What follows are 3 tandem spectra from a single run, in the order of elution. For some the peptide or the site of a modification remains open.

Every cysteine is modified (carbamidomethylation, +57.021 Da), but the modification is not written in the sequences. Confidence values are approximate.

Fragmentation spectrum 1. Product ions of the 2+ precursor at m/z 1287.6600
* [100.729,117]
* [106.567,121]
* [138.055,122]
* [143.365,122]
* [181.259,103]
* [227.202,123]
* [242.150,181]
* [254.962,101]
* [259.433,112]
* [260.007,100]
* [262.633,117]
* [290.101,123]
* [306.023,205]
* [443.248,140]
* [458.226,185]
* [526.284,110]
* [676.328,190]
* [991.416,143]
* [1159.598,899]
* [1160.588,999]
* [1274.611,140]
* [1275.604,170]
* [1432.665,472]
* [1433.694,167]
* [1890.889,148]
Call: IQESLIDLEVSADPTATLTAAEER selected as M+2 - 90%
Calculated mass: 2571.2916 Da
Marked peaks: 242.150: b2 | 443.248: internal-ESLI | 458.226: b4 | 676.328: y6 | 1159.598: y11 | 1274.611: y12 | 1275.604: y12 13C

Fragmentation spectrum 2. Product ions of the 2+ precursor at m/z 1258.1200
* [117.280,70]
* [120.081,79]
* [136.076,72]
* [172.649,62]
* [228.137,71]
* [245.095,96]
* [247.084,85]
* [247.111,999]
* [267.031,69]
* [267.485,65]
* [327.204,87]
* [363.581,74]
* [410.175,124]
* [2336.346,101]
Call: FFDDPM[+15.9949]LLELAKQDVVLNYPM selected as M+1 - 45% or FFDDP[+15.9949]MLLELAKQDVVLNYPM selected as M+1 - 5%
Marked peaks under the best match: 120.081: immonium F | 136.076: immonium Y | 245.095: internal-PM[+15.9949] | 247.111: y2 | 327.204: internal-VLN | 410.175: b3

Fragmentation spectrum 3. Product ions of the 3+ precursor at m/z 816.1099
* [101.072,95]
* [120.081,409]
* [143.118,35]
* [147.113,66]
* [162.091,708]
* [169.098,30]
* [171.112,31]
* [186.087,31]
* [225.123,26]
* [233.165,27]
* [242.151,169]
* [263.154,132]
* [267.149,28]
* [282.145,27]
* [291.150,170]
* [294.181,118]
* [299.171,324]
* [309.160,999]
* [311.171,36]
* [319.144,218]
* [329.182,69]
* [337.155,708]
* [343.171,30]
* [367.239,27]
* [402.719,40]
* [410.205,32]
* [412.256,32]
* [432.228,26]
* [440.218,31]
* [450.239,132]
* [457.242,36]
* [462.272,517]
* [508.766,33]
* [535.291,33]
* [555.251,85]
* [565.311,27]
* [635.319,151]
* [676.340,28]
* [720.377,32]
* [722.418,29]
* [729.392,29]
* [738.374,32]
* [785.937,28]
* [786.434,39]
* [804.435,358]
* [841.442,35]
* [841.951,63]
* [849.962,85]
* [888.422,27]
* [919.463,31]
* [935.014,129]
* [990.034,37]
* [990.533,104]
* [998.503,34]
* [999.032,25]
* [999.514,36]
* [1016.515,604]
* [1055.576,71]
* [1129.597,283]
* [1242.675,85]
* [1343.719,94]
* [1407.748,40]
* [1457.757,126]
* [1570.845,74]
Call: [+42.0106]-FFLQGIQLNTILPDARDPAFK - 85%
Calculated mass: 2445.3056 Da
Marked peaks: 101.072: immonium Q | 120.081: immonium F | 143.118: internal-GI-CO | 147.113: y1 | 162.091: a1 | 169.098: internal-PA | 171.112: internal-GI | 186.087: internal-QG | 242.151: internal-LQ | 294.181: y2 | 299.171: internal-LQG | 309.160: a2 | 311.171: internal-LNT-H2O | 319.144: b2-H2O | 329.182: internal-LNT | 337.155: b2 | 343.171: internal-DAR | 402.719: y7 2+ | 412.256: internal-LQGI | 432.228: b3-H2O | 450.239: b3 | 457.242: internal-QLNT | 462.272: y4 | 508.766: y9 2+ | 555.251: internal-PDARD | 565.311: y10 2+ | 635.319: b5 | 720.377: y13-H2O 2+ | 729.392: y13 2+ | 785.937: y14 2+ | 786.434: y7-H2O | 804.435: y7 | 841.442: y15-NH3 2+ | 841.951: y15-NH3 2+ 13C | 849.962: y15 2+ | 919.463: y8 | 935.014: y17 2+ | 990.034: y18-H2O 2+ | 990.533: y18-NH3 2+ | 998.503: y9-H2O | 999.032: y18 2+ | 999.514: y9-H2O 13C | 1016.515: y9 | 1055.576: y19 2+ | 1129.597: y10 | 1242.675: y11 | 1343.719: y12 | 1457.757: y13 | 1570.845: y14

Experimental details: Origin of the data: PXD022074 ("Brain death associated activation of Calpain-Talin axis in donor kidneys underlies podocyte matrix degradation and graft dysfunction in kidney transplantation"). Species: Homo sapiens. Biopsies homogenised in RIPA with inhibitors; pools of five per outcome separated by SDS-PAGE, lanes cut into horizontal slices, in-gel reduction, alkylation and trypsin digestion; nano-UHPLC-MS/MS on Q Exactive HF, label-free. Sample conditions: run type: fraction series; material: kidney cortex biopsy, pooled; fraction: gel slice 07. The digesting enzyme was trypsin. Acquired on Q Exactive HF.